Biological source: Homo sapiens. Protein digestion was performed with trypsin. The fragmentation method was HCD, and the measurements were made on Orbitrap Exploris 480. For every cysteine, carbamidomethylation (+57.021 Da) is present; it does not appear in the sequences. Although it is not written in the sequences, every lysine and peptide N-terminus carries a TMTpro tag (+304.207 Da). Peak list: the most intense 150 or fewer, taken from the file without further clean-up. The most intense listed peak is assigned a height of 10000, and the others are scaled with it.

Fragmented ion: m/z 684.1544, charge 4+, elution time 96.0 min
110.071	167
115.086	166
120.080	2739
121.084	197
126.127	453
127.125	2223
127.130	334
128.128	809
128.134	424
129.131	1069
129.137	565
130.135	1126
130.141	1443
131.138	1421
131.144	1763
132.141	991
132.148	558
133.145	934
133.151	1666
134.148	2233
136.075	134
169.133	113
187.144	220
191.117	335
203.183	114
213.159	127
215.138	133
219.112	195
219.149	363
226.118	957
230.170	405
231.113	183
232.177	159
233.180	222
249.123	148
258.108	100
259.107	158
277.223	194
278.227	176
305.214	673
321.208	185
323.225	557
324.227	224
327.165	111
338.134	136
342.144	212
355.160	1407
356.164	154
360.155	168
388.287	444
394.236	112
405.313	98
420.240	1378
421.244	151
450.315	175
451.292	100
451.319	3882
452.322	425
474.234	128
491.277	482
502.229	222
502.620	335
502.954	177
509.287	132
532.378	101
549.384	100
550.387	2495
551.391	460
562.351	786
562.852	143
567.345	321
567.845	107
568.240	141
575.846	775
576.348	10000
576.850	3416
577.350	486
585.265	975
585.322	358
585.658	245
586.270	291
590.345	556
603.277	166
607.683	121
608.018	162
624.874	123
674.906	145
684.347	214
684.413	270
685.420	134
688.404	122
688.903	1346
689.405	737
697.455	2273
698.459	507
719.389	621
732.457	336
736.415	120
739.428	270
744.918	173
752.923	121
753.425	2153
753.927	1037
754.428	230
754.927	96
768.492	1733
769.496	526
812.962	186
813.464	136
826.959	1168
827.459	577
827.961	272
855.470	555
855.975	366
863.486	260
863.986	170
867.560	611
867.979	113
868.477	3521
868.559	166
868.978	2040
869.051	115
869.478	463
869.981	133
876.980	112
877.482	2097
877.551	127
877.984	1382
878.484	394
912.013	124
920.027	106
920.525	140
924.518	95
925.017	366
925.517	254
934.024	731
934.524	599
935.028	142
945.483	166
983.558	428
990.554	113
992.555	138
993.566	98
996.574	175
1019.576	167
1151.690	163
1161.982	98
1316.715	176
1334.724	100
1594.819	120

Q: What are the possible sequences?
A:
#1 DAVEKPQEFTIVAFVK [confident]

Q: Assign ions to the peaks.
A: 120.080 imm. F, 121.084 imm. F iso1, 126.127 tag reporter, 127.125 tag reporter, 127.130 tag reporter, 128.128 tag reporter, 128.134 tag reporter, 129.131 tag reporter, 129.137 tag reporter, 130.135 tag reporter, 130.141 tag reporter, 131.138 tag reporter, 131.144 tag reporter, 132.141 tag reporter, 132.148 tag reporter, 133.145 tag reporter, 133.151 tag reporter, 134.148 tag reporter, 187.144 TI-CO internal, 191.117 AF-CO internal, 213.159 IV internal, 215.138 TI internal, 219.112 AF internal, 226.118 PQ internal, 231.113 FT-H2O internal, 249.123 FT internal, 258.108 QE internal, 305.214 intact tag, 355.160 PQE internal, 356.164 PQE internal iso1, 420.240 b(1), 421.244 b(1) iso1, 451.319 y(1), 452.322 y(1) iso1, 491.277 b(2), 502.229 PQEF internal, 532.378 y(2)-H2O, 550.387 y(2), 551.391 y(2) iso1, 562.351 a(3), 567.345 b(5)-H2O^2, 567.845 b(5)-H2O^2 iso1, 576.348 b(5)^2, 576.850 b(5)^2 iso1, 577.350 b(5)^2 iso2, 590.345 b(3), 603.277 PQEFT internal, 624.874 b(6)^2, 688.903 b(7)^2, 689.405 b(7)^2 iso1, 697.455 y(3), 698.459 y(3) iso1, 719.389 b(4), 732.457 AVEK internal, 744.918 b(8)-NH3^2, 753.425 b(8)^2, 753.927 b(8)^2 iso1, 754.428 b(8)^2 iso2, 754.927 b(8)^2 iso3, 768.492 y(4), 769.496 y(4) iso1, 826.959 b(9)^2, 827.459 b(9)^2 iso1, 827.961 b(9)^2 iso2, 867.560 y(5), 868.477 b(10)-H2O^2, 868.559 y(5) iso1, 868.978 b(10)-H2O^2 iso1, 869.478 b(10)-H2O^2 iso2, 869.981 b(10)-H2O^2 iso3, 877.482 b(10)^2, 877.984 b(10)^2 iso1, 878.484 b(10)^2 iso2, 925.017 b(11)-H2O^2, 925.517 b(11)-H2O^2 iso1, 934.024 b(11)^2, 934.524 b(11)^2 iso1, 935.028 b(11)^2 iso2, 983.558 b(12)^2, 1151.690 b(5)

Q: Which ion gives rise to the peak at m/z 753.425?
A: What appears at m/z 753.425 is b(8)^2, namely the first 8 residues (DAVEKPQE), charge 2+.

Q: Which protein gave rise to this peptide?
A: Apolipoprotein B-100 (APOB, P04114), residues 2044 to 2059.

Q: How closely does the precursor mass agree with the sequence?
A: Error in ppm: -1.8 (calculated m/z 684.1556).